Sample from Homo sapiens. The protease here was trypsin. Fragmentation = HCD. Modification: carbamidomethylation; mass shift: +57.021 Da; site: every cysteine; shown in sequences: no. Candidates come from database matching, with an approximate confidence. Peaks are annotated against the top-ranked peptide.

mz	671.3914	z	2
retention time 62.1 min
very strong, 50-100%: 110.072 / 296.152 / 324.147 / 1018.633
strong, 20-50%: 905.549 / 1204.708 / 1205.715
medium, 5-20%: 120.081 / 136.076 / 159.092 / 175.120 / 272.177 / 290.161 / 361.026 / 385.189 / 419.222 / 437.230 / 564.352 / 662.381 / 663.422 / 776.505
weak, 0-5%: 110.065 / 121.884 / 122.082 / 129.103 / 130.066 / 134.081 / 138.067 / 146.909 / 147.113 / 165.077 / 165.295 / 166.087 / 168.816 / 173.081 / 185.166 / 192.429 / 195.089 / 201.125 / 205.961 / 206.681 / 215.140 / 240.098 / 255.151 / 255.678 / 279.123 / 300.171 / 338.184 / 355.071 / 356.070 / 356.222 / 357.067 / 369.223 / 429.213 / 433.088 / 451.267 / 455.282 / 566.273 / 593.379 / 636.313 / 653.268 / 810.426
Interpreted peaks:
* 175.120 = y1 +R
* 338.184 = y2 +Y
* 451.267 = y3 +L
* 564.352 = y4 +L
* 663.422 = y5 +V
* 776.505 = y6 +I
* 905.549 = y7 +E
* 1018.633 = y8 +I
* 1204.708 = y9 +W
* 324.147 = b2 +HW
* 437.230 = b3 +I
* 566.273 = b4 +E
* 419.222 = b3-18
* 296.152 = a2
* 662.381 = precursor-18(2+)
* 272.177 = internal WI-28
* 300.171 = internal WI
* 356.222 = internal IEI
* 429.213 = internal WIE
* 110.072 = imm(H)
* 136.076 = imm(Y)
* 159.092 = imm(W)
* 1205.715 = y9+i
Peptide: HWIEIVLLYR - 99%
Modified residues: none
Monoisotopic mass: 1340.7605 Da
Precursor error: +5.8 ppm
Source protein: Interleukin-18 receptor accessory protein (IL18RAP, O95256)
Measured neutral mass: 1340.768 Da
Order taken from the database: none